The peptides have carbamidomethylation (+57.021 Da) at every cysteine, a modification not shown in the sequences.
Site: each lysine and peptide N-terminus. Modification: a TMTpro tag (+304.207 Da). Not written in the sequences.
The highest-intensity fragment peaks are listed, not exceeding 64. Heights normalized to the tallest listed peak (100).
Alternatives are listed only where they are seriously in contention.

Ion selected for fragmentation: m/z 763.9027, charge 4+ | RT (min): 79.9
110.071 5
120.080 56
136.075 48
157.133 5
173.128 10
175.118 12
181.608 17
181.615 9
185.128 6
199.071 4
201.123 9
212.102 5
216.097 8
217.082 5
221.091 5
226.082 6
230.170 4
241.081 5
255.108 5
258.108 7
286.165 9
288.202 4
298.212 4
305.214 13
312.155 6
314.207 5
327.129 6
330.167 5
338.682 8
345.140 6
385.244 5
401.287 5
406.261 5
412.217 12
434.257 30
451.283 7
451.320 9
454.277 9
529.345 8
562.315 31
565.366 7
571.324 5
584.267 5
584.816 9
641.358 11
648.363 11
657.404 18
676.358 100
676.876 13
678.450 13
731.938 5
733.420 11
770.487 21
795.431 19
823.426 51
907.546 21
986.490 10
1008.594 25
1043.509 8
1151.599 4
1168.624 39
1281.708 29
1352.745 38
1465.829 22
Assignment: EQNFYGSQESIIALCTHLQQLIR
Chance of being right: 99%
Modifications: only the fixed ones; Error: +1.5 ppm; Explained intensity: 86%; Bonds covered: 18 of 22; Protein match: Damage-control phosphatase ARMT1 (ARMT1, Q9H993); Location: 145-167; Stretches of unproven order: S7-I11
Peak annotations: 110.071 imm(H) | 120.080 imm(F) | 136.075 imm(Y) | 157.133 int. IA-CO | 173.128 int. SI-CO | 175.118 y1 | 185.128 int. IA | 199.071 int. ES-H2O | 201.123 int. SI | 216.097 int. SQ | 217.082 int. ES | 221.091 int. YG | 258.108 int. QE | 288.202 y2 | 298.212 int. IIA | 305.214 intact tag | 312.155 int. ESI-H2O | 314.207 int. SII | 327.129 int. SQE-H2O | 330.167 int. ESI | 345.140 int. SQE | 385.244 int. SIIA | 401.287 y3 | 406.261 a1 | 434.257 b1 | 454.277 y7++ | 529.345 y4 | 562.315 b2 | 584.816 y9++ | 641.358 y10++ | 648.363 a3 | 657.404 y5 | 676.358 b3 | 676.876 y11++ | 733.420 y12++ | 770.487 y6 | 795.431 a4 | 823.426 b4 | 907.546 y7 | 986.490 b5 | 1008.594 y8 | 1043.509 b6 | 1151.599 y9-NH3 | 1168.624 y9 | 1281.708 y10 | 1352.745 y11 | 1465.829 y12

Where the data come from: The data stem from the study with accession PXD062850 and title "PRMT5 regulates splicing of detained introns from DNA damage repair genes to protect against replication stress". The sample was obtained from Homo sapiens. Conditions of this sample: material: Merkel cell carcinoma cells. The digesting enzyme was trypsin. MS2 spectra: HCD, acquired on Orbitrap Eclipse.